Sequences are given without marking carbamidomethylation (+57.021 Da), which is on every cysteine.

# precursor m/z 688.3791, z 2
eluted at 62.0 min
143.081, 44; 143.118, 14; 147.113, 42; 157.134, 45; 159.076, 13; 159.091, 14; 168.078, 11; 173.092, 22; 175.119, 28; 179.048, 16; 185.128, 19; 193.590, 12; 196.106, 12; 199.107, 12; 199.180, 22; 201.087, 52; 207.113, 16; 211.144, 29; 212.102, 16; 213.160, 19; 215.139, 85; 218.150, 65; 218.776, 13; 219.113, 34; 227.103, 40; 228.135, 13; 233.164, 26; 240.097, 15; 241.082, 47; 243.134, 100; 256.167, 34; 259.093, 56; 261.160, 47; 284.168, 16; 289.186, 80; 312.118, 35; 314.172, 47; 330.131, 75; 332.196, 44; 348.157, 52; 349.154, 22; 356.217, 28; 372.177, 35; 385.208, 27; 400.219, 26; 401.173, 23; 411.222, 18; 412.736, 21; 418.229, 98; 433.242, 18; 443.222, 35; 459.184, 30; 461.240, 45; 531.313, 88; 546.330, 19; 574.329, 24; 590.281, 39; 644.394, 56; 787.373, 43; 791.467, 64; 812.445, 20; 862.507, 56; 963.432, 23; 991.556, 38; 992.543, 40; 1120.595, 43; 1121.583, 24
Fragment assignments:
- 147.113: y1
- 218.150: y2
- 289.186: y3
- 418.229: y4
- 531.313: y5
- 644.394: y6
- 791.467: y7
- 862.507: y8
- 991.556: y9
- 1120.595: y10
- 143.081: b2
- 256.167: b3
- 385.208: b4
- 400.219: y4-18
- 312.118: int(EEA-18)
- 314.172: int(AIE)
- 330.131: int(EEA)
- 332.196: int(AFL)
- 348.157: int(EAF)
- 356.217: int(LIE)
- 372.177: int(IEE)
- 461.240: int(EAFL)
Best hit: AAIEEAFLIEAAK (near certain, 99%)
Elemental formula: C63H102N14O20; Precursor mass error: +3.0 ppm; Matched intensity: 47%; Cleavages seen: 11 of 12; Source protein: Nuclear cap-binding protein subunit 1 (MMYC01_205355, A0A175W1F6); Protein positions: 785-797; Taxon: Madurella mycetomatis; Precursor neutral mass: 1374.744 Da

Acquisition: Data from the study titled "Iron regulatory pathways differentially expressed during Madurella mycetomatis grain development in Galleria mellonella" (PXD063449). Sample source (organism): Madurella mycetomatis. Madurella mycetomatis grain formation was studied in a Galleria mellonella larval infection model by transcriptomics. Recorded for this sample: strain: MM55; material: mycelia; treatment: iron limitation; time: 7 days; medium: iron-deplete yeast nitrogen base with glucose and glutamine, pH 6.5; extract: SDS lysate, FASP tryptic digest. Protease used: trypsin. Mass spectrometer Q Exactive, fragmentation HCD.